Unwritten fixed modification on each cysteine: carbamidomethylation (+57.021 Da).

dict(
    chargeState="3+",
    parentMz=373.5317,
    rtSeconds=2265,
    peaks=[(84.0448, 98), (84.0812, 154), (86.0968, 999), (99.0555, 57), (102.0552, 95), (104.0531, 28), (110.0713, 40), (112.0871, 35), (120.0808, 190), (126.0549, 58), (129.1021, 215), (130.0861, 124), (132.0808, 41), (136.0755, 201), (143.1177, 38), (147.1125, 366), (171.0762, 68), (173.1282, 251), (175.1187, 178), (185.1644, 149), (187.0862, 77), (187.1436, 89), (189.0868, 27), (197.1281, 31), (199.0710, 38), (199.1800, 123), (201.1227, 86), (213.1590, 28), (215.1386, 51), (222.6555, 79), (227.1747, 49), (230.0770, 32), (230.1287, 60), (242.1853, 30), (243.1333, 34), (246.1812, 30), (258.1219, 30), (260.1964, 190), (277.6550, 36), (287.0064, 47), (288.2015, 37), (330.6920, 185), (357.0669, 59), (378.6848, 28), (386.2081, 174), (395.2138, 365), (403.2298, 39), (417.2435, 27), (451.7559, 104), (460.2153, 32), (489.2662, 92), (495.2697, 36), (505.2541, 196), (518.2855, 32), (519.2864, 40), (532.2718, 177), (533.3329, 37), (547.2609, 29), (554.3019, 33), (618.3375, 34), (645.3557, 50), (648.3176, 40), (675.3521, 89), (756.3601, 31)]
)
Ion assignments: 175.1187 (y(1)), 222.6555 (y(3)++), 330.6920 (y(5)++), 395.2138 (y(6)++), 451.7559 (y(7)++), 495.2697 (y(8)++), 386.2081 (y(6)-H2O++), 199.0710 (b(2)-H2O), 102.0552 (a(1)), 189.0868 (a(2)), 84.0448 (immonium E-H2O), 86.0968 (immonium L/I), 112.0871 (immonium R-NH3)
Best hit: ESIESEIRR
Confidence: firm
Alternatives: n/a
Modifications: none | Formula: C45H79N15O18 | Mass error: +0.5 ppm | Share of listed intensity explained: 37% | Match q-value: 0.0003 | Source protein: Transitional endoplasmic reticulum ATPase (Vcp, Q01853)

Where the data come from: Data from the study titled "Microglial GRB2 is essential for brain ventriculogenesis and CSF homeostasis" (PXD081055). Species of origin: Mus musculus. Sample details: material: whole brain; genotype: wild type (Grb2 fl/fl control). Cleavage enzyme: trypsin. The instrument in this experiment was Q Exactive Plus; ions were fragmented by HCD.